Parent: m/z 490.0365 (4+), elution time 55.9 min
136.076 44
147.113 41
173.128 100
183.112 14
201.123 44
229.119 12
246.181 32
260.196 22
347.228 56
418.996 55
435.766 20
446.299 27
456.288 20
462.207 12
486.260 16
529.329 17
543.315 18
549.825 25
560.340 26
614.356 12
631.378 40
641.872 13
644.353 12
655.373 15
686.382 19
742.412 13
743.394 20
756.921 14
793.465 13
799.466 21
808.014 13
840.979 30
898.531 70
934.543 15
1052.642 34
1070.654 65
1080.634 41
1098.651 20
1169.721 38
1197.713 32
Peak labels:
173.128: a2
898.531: b7
1070.654: a9
347.228: y3
201.123: b2
147.113: y1
1080.634: b9-H2O
631.378: y6
1169.721: a10
1197.713: b10
246.181: y2
446.299: y4
560.340: y5
549.825: b9²⁺
1098.651: b9
743.394: y7-NH3
456.288: b4
543.315: y5-NH3
655.373: b11-NH3²⁺
183.112: b2-H2O
742.412: y7-H2O
229.119: int VE
614.356: y6-NH3
Matches: {"SLVRKWQSLVEANVTVK": "very high, 99%"}
Mods: none | Elemental formula: C88H149N25O25 | Share of listed intensity explained: 68% | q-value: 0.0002 | Order not shown by the fragments: S1-L2, V3-R4, K5-Q7, S8-L9

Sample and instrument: Source organism: Candida albicans. The protease here was trypsin. Instrument used: Q Exactive.